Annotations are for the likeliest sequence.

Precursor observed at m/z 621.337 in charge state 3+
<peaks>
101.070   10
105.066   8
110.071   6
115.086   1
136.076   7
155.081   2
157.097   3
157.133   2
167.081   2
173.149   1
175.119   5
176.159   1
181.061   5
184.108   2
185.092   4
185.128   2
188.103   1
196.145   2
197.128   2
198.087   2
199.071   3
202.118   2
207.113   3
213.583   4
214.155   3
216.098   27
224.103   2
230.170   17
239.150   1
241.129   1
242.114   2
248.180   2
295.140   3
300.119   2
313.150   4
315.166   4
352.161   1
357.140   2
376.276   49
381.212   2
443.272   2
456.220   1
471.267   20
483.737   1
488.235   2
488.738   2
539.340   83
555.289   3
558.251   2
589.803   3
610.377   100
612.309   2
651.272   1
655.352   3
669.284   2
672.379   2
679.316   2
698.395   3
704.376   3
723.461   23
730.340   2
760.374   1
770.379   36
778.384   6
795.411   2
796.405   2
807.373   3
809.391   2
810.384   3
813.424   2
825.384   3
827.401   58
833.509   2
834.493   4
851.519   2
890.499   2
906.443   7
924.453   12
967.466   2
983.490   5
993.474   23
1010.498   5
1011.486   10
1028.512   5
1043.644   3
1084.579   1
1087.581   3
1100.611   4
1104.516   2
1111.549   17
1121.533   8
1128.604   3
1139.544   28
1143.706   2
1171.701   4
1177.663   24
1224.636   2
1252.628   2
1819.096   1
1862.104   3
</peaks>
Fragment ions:
101.07 imm(Q)
136.08 imm(Y)
155.08 internal GP
157.10 internal PS-28
157.13 internal IA-28
167.08 internal PS-18
185.09 internal PS
185.13 internal IA
188.10 a2
198.09 b2-18
199.07 b2-17
216.10 b2
224.10 internal GPS-18
230.17 intact tag
242.11 internal GPS
295.14 internal PSQ-18
300.12 internal PSD
313.15 internal PSQ
315.17 b3
357.14 internal PSDG
376.28 y1
443.27 a4
456.22 internal RPSD
471.27 b4
539.34 y2
610.38 y3
655.35 b6
723.46 y4
770.38 b7
809.39 b8-18
827.40 b8
834.49 y5-17
851.52 y5
906.44 b9-18
924.45 b9
983.49 a10
993.47 b10-18
1011.49 b10
1111.55 a11
1121.53 b11-18
1139.54 b11
1224.64 a12
1252.63 b12
Sequence: SQVRPSDGPSQIAYK(tmt) 99%
Mods: a TMT 6/10/11-plex tag on K15; Molecular formula: C78[13C]4H133N22[15N]O26; Monoisotopic mass: 1860.9897 Da; Backbone bonds with an ion: 12 of 14; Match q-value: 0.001; Source protein: Envoplakin (EVPL, Q92817); Residues: 772-786; Protein's organism: Homo sapiens; Neutral mass: 1860.989 Da; Order taken from the database: S1-Q2, P5-S6

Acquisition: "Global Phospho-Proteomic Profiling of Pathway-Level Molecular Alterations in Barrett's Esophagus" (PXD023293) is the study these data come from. The sample was sourced from Homo sapiens. Experimental condition: material: esophageal biopsy; multiplexed: Barrett's esophagus, paired adjacent normal and non-Barrett's control biopsies. Proteins were proteolysed with trypsin. What were the spectra measured on? Q Exactive HF-X. Processing: isotope clusters collapsed and converted to charge 1; other peaks left as measured.